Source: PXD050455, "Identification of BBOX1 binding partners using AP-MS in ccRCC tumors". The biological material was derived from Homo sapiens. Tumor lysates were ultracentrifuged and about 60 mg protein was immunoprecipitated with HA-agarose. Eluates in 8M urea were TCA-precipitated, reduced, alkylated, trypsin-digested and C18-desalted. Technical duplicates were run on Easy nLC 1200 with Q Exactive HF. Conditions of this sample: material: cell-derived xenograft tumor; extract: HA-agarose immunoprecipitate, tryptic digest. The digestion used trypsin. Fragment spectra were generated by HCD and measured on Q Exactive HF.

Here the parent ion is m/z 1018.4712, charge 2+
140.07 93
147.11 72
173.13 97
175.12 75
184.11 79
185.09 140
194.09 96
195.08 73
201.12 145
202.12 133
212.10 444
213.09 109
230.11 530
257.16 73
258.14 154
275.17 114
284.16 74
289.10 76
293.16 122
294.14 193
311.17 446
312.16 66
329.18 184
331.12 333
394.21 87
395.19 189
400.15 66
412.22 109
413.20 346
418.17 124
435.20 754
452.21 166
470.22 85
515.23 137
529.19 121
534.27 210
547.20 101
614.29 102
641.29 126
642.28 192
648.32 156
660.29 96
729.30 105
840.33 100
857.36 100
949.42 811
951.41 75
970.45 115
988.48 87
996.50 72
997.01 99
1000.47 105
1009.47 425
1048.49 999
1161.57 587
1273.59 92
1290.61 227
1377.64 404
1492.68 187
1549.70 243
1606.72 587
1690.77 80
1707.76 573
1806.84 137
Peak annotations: 147.11 y1 | 173.13 internal TV-28 | 201.12 internal TV | 202.12 a2 | 212.10 b2-18 | 213.09 b2-17 | 230.11 b2 | 257.16 y2-18 | 258.14 y2-17 | 275.17 y2 | 289.10 internal C(cam)Q | 311.17 b3-18 | 312.16 b3-17 | 329.18 b3 | 331.12 internal TGGD | 412.22 b4-18 | 413.20 b4-17 | 435.20 y3 | 470.22 b5-17 | 534.27 y4 | 641.29 b7-18 | 642.28 b7-17 | 648.32 y5 | 729.30 b8-17 | 857.36 b9-18 | 949.42 y8 | 970.45 b10-18 | 1009.47 prec-18^2 | 1048.49 y9 | 1161.57 y10 | 1273.59 y11-17 | 1290.61 y11 | 1377.64 y12 | 1492.68 y13 | 1549.70 y14 | 1606.72 y15 | 1707.76 y16 | 1806.84 y17
Peptide: QTVTGGDSEIVD(-h2o)GFNVC(cam)QK, high, 85%
Molecular formula: C85H134N24O32S | Precursor mass error: -1.9 ppm | Explained intensity: 79% | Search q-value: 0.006 | Taxon: Homo sapiens | Precursor neutral mass: 2034.928 Da